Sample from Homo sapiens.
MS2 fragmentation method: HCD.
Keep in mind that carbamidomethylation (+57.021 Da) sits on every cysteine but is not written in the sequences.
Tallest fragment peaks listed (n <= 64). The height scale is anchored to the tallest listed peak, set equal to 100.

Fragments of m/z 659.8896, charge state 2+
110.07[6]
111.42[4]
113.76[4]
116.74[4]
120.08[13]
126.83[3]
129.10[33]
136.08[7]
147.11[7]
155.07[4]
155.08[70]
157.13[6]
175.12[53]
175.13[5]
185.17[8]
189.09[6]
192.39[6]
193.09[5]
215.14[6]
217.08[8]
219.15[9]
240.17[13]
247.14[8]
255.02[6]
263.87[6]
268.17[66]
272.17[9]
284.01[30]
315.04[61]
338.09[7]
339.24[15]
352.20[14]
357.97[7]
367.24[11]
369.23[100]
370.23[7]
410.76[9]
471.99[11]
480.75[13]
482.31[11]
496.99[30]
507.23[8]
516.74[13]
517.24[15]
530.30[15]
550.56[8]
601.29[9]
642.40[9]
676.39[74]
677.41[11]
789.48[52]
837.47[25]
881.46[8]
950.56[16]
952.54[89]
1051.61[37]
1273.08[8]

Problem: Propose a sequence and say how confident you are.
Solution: {"PGIVYLGHIPPR": 0.99}

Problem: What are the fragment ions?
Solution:
- 175.12: y1
- 272.17: y2
- 369.23: y3
- 482.31: y4
- 676.39: y6
- 789.48: y7
- 952.54: y8
- 1051.61: y9
- 155.08: b2
- 268.17: b3
- 367.24: b4
- 530.30: b5
- 837.47: b8
- 352.20: y3-NH3
- 240.17: a3
- 339.24: a4
- 110.07: H immonium
- 136.08: Y immonium

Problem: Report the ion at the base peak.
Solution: Peak at m/z 369.23, assigned y3: the last 3 residues (PPR), charge 1+.

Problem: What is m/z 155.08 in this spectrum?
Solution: Assignment for m/z 155.08: b2, i.e. the first 2 residues (PG), charge 1+.

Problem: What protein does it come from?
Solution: Activator of basal transcription 1 (ABT1, Q9ULW3), residues 45 to 56.

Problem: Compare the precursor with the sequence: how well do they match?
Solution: Error in ppm: +6.7 (calculated m/z 659.8851).